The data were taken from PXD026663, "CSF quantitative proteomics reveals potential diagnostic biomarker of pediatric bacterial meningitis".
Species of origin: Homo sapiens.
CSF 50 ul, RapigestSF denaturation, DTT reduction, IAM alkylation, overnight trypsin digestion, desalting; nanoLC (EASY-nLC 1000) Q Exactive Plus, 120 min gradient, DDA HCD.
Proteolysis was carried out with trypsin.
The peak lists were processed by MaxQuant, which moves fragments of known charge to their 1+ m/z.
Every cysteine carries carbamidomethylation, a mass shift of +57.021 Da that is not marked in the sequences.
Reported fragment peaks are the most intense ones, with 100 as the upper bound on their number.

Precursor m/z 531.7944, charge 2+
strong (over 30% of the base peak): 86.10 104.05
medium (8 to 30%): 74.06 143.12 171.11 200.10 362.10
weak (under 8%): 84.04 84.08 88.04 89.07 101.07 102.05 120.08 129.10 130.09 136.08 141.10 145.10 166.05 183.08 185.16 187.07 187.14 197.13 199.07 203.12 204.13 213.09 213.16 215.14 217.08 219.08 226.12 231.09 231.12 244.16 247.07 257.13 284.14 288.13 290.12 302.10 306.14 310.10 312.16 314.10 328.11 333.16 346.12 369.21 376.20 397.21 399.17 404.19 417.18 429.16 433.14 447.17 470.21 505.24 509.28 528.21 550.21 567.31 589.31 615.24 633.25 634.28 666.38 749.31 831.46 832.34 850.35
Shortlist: not identified
Measured neutral mass: 1061.574 Da